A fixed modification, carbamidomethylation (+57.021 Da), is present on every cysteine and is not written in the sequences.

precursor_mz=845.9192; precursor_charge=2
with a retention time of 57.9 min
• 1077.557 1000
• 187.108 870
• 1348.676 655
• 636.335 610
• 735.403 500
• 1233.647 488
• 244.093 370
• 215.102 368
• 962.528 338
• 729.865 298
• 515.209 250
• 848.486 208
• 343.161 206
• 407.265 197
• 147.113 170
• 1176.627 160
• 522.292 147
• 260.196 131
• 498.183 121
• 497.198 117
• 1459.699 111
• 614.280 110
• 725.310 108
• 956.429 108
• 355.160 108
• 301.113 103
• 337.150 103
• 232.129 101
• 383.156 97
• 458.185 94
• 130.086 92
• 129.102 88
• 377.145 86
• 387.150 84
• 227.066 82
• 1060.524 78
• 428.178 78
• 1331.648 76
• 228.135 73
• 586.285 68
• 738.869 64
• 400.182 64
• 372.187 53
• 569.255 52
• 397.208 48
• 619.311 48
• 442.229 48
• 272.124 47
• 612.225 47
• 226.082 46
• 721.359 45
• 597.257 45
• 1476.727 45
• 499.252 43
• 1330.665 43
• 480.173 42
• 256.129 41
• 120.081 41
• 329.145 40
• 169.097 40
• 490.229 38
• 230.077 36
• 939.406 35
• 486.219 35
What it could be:
* DVQDGVDNLVNDFLK (high, 99%)
Formula: C73H115N19O27; Mass error: +1.7 ppm; Share of listed intensity explained: 88%; Bond coverage: 13 of 14; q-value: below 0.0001; From protein: Neuropeptide (NEZAVI_LOCUS15768, A0A9P0MZJ6); Location: 129-143; Organism: Nezara viridula; Stretches of unproven order: D1-V2
Assigned peaks: imm. F at 120.081, y1-H2O at 129.102, y1-NH3 at 130.086, y1 at 147.113, a2 at 187.108, b2 at 215.102, internal VQ at 228.135, internal DN at 230.077, internal QD at 244.093, y2 at 260.196, internal DGV at 272.124, internal QDG at 301.113, internal VDN at 329.145, b3 at 343.161, internal NDF at 377.145, internal DGVD at 387.150, internal VQDG at 400.182, y3 at 407.265, internal VDNL at 442.229, b4 at 458.185, internal NDFL at 490.229, b5-H2O at 497.198, b5-NH3 at 498.183, b5 at 515.209, y4 at 522.292, a6 at 586.285, b6-NH3 at 597.257, b6 at 614.280, y5-NH3 at 619.311, y5 at 636.335, y13-H2O++ at 729.865, y6 at 735.403, y13++ at 738.869, y7 at 848.486, b9-NH3 at 939.406, b9 at 956.429, y8 at 962.528, y9-NH3 at 1060.524, y9 at 1077.557, y10 at 1176.627, y11 at 1233.647, y12-H2O at 1330.665, y12-NH3 at 1331.648, y12 at 1348.676, y13-NH3 at 1459.699, y13 at 1476.727

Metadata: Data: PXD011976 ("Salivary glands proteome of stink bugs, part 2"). Organism(s): Nezara viridula. Sample conditions: material: salivary glands; sex and stage: mature female; extract: soluble protein extract, trypsin digest. Proteins were proteolysed with trypsin. The mass spectrometer was Q Exactive Plus.